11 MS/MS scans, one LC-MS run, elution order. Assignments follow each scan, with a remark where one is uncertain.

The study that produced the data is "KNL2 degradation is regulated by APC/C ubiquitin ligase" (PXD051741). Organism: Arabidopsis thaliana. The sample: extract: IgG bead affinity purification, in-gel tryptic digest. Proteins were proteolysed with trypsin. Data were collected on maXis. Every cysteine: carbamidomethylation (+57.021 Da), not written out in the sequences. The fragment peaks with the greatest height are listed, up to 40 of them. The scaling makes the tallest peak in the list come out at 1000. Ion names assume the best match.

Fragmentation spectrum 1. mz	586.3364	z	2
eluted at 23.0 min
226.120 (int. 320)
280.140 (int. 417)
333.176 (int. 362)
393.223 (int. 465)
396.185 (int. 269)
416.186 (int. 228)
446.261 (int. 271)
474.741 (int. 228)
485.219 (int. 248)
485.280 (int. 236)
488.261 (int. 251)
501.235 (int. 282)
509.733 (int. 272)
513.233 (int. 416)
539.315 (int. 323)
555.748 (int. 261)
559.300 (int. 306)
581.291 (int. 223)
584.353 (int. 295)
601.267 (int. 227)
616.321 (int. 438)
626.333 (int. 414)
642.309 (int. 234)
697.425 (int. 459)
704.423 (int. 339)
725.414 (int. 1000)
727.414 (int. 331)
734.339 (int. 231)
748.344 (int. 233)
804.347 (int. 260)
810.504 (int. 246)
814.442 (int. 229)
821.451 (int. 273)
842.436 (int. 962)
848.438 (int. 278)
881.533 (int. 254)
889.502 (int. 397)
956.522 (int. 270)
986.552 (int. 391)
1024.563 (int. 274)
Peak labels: no assignments
Proposed peptide: unassigned

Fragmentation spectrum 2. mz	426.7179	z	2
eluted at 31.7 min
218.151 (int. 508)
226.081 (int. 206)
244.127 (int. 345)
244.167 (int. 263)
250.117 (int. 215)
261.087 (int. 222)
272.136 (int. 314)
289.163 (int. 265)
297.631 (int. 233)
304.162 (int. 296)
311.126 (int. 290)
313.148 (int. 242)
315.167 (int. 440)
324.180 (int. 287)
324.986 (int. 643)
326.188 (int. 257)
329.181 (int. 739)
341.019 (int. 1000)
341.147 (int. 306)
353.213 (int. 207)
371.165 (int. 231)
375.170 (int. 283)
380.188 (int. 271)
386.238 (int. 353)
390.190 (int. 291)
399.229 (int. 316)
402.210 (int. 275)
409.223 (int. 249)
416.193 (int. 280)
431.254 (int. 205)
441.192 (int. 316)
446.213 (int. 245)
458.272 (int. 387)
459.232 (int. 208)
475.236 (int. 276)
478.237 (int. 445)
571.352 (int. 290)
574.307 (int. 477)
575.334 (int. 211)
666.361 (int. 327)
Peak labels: no assignments
Proposed peptide: no confident match

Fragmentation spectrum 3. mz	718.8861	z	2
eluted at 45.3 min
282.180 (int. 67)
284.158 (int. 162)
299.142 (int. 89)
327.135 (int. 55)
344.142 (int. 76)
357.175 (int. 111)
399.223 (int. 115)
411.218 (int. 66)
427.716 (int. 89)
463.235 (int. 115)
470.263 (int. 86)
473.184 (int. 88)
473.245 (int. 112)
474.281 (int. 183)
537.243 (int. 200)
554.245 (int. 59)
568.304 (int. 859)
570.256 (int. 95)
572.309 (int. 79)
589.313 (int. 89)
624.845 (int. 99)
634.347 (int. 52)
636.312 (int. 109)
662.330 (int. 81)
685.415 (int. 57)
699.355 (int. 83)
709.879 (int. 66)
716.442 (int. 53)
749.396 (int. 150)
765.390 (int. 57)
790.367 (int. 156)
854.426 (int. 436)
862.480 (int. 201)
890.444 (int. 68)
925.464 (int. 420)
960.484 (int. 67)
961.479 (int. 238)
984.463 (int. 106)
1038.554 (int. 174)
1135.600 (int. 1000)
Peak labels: no assignments
Proposed peptide: not identified
Part of the spectrum fits: EVDEVLLVGGM(+15.99)TR [z=2] - 473.18 b4; 537.24 y5; 636.31 y6; 749.40 y7; 862.48 y8

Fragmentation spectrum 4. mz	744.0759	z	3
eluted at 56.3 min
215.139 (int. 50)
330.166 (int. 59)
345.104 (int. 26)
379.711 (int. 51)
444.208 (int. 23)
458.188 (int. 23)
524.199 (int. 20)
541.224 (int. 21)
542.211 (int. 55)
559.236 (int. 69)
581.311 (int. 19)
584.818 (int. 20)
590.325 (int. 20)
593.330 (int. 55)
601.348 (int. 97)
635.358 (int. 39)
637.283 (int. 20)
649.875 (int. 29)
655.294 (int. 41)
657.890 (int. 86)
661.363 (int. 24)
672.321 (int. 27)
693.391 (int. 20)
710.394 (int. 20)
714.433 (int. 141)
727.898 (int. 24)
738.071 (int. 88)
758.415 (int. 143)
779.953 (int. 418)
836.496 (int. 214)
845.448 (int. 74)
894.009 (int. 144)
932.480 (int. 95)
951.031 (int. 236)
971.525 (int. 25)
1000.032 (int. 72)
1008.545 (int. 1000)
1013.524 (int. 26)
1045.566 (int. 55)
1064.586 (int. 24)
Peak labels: no assignments
Proposed peptide: unidentified

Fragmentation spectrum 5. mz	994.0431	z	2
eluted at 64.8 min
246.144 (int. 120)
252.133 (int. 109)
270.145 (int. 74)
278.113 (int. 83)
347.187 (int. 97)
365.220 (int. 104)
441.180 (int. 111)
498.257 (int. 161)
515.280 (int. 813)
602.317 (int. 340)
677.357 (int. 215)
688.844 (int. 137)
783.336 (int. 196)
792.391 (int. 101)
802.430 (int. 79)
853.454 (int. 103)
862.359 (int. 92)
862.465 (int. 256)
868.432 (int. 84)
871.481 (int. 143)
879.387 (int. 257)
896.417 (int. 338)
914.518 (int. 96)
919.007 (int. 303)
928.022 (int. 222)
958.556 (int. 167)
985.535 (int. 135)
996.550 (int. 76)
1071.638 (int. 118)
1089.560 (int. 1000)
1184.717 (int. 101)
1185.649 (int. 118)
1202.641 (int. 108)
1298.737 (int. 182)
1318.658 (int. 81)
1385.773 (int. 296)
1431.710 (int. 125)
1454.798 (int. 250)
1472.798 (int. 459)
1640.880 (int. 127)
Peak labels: no assignments
Proposed peptide: not identified
Part of the spectrum fits: YNYLNDLPSLDPELYR [z=2] - 278.11 b2; 441.18 b3; 677.36 y5; 783.34 b6; 792.39 y6; 896.42 b7; 1089.56 y9; 1202.64 y10; 1431.71 y12

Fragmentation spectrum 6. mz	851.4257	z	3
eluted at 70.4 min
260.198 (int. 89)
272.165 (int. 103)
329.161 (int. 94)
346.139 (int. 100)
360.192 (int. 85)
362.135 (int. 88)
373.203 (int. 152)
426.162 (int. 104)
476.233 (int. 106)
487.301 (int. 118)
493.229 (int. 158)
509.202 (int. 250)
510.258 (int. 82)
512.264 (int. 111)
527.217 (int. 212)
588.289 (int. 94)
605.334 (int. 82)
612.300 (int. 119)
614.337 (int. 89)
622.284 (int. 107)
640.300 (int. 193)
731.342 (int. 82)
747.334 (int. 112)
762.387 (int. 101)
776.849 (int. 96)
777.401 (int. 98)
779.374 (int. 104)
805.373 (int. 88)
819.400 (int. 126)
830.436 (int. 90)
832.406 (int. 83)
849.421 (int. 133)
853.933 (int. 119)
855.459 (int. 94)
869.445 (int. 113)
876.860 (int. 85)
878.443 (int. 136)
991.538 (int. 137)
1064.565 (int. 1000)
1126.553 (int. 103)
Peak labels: no assignments
Proposed peptide: unidentified

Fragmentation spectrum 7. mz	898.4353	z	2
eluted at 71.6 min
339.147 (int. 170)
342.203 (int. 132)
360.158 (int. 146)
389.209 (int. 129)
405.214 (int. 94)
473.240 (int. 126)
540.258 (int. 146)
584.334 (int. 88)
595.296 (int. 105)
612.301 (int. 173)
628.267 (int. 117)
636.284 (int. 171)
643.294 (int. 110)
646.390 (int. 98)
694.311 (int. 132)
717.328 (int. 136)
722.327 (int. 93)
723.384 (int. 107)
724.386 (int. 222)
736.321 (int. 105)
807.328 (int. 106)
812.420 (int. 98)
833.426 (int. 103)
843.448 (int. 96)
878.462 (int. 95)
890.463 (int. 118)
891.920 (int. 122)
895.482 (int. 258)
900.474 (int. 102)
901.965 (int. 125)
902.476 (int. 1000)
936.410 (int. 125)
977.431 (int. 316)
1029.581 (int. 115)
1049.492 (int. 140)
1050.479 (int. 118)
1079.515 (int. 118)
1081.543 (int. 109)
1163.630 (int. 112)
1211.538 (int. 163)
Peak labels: no assignments
Proposed peptide: unidentified

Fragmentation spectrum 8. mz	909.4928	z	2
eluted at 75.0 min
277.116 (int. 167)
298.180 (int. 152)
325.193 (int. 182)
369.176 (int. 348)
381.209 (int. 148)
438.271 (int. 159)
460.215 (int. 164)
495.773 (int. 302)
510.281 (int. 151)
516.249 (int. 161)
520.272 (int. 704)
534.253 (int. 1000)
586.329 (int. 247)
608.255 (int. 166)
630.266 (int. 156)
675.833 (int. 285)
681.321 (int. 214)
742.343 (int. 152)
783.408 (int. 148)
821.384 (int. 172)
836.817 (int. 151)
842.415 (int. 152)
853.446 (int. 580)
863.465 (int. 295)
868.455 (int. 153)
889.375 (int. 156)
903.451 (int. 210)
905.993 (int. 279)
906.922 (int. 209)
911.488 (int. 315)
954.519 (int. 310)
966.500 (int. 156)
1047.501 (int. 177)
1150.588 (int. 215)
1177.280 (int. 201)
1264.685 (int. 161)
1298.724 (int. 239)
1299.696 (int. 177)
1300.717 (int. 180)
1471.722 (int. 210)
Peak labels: no assignments
Proposed peptide: unassigned

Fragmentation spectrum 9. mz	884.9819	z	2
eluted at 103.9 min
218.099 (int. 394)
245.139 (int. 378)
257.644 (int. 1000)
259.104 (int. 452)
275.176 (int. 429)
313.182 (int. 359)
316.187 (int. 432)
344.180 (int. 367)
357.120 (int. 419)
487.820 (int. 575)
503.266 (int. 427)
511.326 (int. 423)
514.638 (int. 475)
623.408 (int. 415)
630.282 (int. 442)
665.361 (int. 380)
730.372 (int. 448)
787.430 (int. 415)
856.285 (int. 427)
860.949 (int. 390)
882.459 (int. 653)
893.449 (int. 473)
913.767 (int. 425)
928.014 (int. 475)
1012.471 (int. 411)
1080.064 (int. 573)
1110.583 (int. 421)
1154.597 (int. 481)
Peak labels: no assignments
Proposed peptide: no peptide assigned

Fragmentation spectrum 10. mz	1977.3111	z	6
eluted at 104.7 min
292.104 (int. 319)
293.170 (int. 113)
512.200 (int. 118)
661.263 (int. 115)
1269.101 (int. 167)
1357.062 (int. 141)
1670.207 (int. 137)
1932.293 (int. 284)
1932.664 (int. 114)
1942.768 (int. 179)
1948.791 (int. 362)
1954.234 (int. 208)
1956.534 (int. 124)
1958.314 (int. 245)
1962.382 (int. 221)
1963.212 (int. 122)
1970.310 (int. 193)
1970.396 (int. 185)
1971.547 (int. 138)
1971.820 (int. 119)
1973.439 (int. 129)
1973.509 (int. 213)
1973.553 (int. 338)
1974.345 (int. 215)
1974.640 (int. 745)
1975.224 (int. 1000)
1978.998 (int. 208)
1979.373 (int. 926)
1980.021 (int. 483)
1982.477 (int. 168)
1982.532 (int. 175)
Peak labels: no assignments
Proposed peptide: unidentified

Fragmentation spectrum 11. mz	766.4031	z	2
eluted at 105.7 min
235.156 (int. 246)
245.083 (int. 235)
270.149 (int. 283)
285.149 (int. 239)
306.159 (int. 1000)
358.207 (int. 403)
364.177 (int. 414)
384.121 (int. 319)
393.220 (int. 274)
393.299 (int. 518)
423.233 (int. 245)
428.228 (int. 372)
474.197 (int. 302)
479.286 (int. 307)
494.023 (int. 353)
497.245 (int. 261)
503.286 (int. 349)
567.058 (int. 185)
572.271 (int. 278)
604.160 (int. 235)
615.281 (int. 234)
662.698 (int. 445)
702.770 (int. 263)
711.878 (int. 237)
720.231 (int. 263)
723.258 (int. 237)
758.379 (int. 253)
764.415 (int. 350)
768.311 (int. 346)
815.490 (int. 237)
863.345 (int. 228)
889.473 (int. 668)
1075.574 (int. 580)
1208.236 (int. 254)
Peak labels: no assignments
Proposed peptide: unknown